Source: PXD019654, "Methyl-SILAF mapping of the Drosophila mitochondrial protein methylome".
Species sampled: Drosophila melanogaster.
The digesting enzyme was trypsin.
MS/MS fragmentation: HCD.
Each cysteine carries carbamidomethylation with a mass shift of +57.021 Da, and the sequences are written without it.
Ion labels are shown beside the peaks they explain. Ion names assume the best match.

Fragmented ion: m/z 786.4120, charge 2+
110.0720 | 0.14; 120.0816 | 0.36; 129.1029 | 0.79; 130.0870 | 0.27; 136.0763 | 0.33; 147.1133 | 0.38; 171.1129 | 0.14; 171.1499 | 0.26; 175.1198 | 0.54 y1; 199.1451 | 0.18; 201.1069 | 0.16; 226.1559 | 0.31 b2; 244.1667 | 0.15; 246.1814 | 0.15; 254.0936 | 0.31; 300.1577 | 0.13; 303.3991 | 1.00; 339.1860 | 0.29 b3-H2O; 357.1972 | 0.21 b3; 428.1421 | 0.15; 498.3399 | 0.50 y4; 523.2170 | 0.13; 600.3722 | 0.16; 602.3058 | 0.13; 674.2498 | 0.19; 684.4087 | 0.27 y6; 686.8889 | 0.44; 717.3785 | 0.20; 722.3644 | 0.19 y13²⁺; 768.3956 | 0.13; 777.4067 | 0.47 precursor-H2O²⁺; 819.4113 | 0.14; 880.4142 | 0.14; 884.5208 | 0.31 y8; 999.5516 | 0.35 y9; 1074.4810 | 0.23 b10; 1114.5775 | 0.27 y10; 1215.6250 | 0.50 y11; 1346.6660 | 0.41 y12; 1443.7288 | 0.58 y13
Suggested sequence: KPMTDDVTGEPLIR
Est. probability: 99%
Calculated monoisotopic mass: 1570.8025 Da | Cleavages seen: 9 of 13 | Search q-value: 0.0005 | Protein: Adenylate kinase 2 (Ak2, Q9U915)